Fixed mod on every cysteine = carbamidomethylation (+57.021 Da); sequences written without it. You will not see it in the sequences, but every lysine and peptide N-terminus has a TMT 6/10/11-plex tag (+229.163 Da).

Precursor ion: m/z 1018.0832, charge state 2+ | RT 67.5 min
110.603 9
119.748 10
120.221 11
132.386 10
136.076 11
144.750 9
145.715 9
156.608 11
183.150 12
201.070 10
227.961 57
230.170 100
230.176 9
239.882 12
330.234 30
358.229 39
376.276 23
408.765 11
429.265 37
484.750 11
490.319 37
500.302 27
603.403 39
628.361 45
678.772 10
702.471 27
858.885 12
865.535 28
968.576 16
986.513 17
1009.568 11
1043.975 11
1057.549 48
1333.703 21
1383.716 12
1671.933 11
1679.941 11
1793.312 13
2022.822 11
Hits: {"QAAQQETAIYVLNK": 0.99}
Chemical formula: C85[13C]8H153N21[15N]2O27 | Monoisotopic mass: 2034.1515 Da | Share of listed intensity explained: 64%
Explained peaks: Y immonium 136.076 | intact tag 230.170 | a1 330.234 | b1 358.229 | y1 376.276 | b2 429.265 | y2 490.319 | b3 500.302 | y3 603.403 | b4 628.361 | y4 702.471 | y5 865.535 | b7 986.513 | precursor-NH3^2+ 1009.568 | b8 1057.549 | b10 1333.703

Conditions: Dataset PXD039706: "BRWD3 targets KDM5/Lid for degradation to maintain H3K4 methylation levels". Species: Drosophila melanogaster. Proteolysis was carried out with trypsin. Precursors were fragmented using HCD; instrument: Orbitrap Fusion.